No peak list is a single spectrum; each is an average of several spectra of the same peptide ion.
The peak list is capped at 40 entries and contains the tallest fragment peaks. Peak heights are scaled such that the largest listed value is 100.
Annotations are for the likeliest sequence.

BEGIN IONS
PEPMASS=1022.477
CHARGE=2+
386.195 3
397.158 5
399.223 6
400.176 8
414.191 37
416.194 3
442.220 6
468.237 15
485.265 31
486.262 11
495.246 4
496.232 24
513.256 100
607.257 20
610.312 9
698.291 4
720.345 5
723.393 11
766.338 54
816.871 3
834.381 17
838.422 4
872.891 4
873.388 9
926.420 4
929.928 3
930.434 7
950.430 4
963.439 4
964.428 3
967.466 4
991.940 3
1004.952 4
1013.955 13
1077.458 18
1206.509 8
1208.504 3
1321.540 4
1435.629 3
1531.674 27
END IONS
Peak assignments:
- 607.257: y5
- 720.345: y6 +I
- 834.381: y7 +N
- 963.439: y8 +Q(+0.98)
- 1077.458: y9 +N
- 1206.509: y10 +E
- 1321.540: y11 +D
- 1531.674: y13 +PL
- 766.338: y13(2+)
- 872.891: y15(2+) +NV
- 414.191: b4
- 513.256: b5 +V
- 610.312: b6 +P
- 723.393: b7 +L
- 838.422: b8 +D
- 967.466: b9 +E
- 397.158: b4-NH3
- 495.246: b5-H2O
- 496.232: b5-NH3
- 950.430: b9-NH3
- 386.195: a4
- 485.265: a5
- 1013.955: parent-NH3(2+)
- 442.220: int DLNV
- 698.291: int PLDENQ(+0.98)
- 486.262: a5 M+1
- 964.428: y8 M+1
Matches:
  ADLNVPLDENQ(+0.98)NITDDTR (good, 85%)
  ADLNVPLDEN(+0.98)QNITDDTR (speculative, 5%)
  ADLNVPLDENQN(+0.98)ITDDTR (speculative, 5%)
The fragments leave the site open.
Modified residues: deamidation on Q11
Elemental formula: C83H134N24O36
Share of listed intensity explained: 86%
Bond coverage: 11 of 17
Stretches of unproven order: A1-L3, T14-R18

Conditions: In terms of species, the sample is from Zea mays. Ions fragmented via CID.